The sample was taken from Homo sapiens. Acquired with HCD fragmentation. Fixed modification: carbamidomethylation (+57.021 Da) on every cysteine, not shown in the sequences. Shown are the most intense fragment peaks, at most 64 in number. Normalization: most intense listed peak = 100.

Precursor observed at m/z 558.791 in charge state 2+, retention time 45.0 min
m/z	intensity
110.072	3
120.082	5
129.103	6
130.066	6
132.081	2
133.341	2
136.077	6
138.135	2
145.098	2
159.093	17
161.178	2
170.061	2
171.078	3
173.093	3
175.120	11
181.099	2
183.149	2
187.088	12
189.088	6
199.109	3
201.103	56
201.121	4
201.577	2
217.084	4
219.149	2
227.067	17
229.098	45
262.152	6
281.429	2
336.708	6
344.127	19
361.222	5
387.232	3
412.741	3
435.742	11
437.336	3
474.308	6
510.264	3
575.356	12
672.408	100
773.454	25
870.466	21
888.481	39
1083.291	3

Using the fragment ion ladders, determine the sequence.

The precursor appears at m/z 558.791 with charge 2+; its neutral mass is 1115.567 Da.

y ladder, starting at 19.018 for water plus a proton, read from the C-terminus:
y1 175.120: +156.102 = R
y2 262.152: +87.032 = S
y3 361.222: +99.070 = V
y4 474.308: +113.086 = L/I
y5 575.356: +101.048 = T
y6 672.408: +97.052 = P
y7 773.454: +101.046 = T
y8 888.481: +115.027 = D
Taking the last y ion from MH+ leaves 228.09 = a gap that fits D + L/I, or E + V, or M + P, or N + N (order open)

b series, read from the N-terminus, beginning at a proton (1.007):
b ion 229.098: +228.091 = a gap that fits M + P, or N + N (order open)
b ion 344.127: +115.029 = D

What the steps support is <228.091>DTPTLVSR; they leave the rest open. L = Leu or Ile.

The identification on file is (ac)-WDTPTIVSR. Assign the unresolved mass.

228.091 = (ac)-W (calculated 228.090)
The whole peptide comes to 1115.561 Da, against 1115.567 measured.

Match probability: 0.99
Fragment assignments: 175.120 y1, 262.152 y2, 361.222 y3, 474.308 y4, 575.356 y5, 672.408 y6, 336.708 y6^2, 773.454 y7, 387.232 y7^2, 888.481 y8, 229.098 b1, 344.127 b2, 870.466 y8-H2O, 435.742 y8-H2O^2, 201.103 a1, 181.099 int. TP-H2O, 189.088 int. DT-CO, 199.109 int. TP, 217.084 int. DT, 159.093 W immonium